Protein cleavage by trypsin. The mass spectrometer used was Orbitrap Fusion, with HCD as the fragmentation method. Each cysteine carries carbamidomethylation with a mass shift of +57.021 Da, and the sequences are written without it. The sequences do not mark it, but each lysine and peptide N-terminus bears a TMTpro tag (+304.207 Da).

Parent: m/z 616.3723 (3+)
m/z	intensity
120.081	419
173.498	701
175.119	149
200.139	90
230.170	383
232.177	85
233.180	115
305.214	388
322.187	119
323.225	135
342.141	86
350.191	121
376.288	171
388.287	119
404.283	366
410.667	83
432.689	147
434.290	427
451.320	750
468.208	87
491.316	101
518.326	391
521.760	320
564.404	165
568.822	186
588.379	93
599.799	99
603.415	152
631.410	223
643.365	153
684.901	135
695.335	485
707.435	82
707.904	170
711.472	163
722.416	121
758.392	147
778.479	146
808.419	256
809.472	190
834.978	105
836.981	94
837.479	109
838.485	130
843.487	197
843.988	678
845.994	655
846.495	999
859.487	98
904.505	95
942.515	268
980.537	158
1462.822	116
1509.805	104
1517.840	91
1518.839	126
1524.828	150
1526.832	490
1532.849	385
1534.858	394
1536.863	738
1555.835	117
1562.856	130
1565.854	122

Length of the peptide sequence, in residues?
10 residues long.

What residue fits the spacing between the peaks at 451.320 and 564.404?
The spacing comes out at 113.084. That corresponds to leucine or isoleucine (L/I), residue mass 113.084.

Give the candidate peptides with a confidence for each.
VNLFSDRFIK
Confidence: high
Other possibilities: -

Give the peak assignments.
451.320 -> y1; 564.404 -> y2; 711.472 -> y3; 434.290 -> y4^2+; 722.416 -> y9^2+; 404.283 -> b1; 518.326 -> b2; 631.410 -> b3; 778.479 -> b4; 980.537 -> b6; 568.822 -> b7^2+; 376.288 -> a1; 603.415 -> a3; 120.081 -> F immonium; 305.214 -> whole tag